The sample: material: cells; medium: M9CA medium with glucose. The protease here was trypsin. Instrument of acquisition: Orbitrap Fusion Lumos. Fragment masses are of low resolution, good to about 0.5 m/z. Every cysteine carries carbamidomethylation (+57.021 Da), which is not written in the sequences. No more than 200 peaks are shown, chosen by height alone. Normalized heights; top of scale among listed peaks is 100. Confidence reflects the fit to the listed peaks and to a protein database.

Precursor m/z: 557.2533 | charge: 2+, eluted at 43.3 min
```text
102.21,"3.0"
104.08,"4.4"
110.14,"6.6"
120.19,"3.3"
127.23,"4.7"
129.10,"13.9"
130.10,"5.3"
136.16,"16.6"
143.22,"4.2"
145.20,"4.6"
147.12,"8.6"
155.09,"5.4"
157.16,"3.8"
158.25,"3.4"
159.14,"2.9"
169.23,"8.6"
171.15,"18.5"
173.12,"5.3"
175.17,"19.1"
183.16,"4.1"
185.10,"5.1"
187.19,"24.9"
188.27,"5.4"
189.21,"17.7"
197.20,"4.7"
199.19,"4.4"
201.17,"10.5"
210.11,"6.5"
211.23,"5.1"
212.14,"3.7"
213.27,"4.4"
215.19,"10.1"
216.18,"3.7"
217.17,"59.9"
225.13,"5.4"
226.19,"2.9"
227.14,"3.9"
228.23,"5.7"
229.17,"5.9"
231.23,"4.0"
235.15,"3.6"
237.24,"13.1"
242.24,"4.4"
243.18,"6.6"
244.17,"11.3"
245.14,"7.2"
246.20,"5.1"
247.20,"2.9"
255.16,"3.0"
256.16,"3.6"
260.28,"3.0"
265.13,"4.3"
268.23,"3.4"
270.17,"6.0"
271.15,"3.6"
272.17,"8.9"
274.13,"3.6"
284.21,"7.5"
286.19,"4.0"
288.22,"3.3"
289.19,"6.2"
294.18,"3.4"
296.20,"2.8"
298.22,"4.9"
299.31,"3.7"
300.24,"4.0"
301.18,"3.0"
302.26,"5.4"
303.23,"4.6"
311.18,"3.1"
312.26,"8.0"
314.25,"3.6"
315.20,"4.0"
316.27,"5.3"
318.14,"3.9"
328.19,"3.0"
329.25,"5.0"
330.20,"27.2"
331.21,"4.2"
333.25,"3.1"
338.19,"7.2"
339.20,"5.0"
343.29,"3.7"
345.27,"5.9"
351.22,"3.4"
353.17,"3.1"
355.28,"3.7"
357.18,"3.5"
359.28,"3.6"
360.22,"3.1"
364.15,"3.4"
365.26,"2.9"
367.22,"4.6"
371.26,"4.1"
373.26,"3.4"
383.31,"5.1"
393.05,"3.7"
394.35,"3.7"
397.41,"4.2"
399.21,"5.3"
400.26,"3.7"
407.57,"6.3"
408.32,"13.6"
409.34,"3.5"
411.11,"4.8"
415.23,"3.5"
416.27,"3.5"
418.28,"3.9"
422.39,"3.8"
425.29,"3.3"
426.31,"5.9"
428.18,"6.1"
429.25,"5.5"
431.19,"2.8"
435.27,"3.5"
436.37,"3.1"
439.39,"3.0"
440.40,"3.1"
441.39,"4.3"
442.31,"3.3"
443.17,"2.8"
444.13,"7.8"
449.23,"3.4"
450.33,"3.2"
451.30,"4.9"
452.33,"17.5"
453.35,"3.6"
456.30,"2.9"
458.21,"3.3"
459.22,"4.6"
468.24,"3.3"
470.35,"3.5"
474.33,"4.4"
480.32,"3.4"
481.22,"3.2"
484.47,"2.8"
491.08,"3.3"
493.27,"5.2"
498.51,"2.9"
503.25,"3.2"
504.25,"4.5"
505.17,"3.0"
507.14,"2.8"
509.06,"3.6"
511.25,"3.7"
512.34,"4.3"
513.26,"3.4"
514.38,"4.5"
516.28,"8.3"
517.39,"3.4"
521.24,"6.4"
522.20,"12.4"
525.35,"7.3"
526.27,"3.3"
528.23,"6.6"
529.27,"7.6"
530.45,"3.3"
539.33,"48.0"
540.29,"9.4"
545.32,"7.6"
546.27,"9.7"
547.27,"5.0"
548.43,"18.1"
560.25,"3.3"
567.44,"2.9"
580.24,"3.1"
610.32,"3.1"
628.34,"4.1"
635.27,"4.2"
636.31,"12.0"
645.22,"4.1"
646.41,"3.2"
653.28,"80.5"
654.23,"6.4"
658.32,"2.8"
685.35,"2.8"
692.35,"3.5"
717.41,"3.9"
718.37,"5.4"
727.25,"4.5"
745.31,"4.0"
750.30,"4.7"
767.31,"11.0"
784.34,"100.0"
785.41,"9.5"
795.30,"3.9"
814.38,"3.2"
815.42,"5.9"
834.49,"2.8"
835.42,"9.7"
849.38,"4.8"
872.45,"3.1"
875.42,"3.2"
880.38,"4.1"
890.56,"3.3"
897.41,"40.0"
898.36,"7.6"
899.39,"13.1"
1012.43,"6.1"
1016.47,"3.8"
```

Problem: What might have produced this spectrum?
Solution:
  TDIMNSYNR - 99%

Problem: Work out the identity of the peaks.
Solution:
104.08  Imm-M
136.16  Imm-Y
175.17  y1
189.21  a2
217.17  b2
272.17  y2-NH3
289.19  y2
312.26  b3-H2O
330.20  b3
452.33  y3
453.35  y3+i
522.20  y4-NH3
539.33  y4
540.29  y4+i
548.43  parent-H2O²⁺
636.31  y5-NH3
653.28  y5
654.23  y5+i
767.31  y6-NH3
784.34  y6
785.41  y6+i
897.41  y7
898.36  y7+i

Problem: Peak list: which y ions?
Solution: y1, y2, y3, y4, y5, y6 and y7.

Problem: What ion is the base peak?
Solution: Peak at m/z 784.34, assigned y6: the last 6 residues (MNSYNR), charge 1+.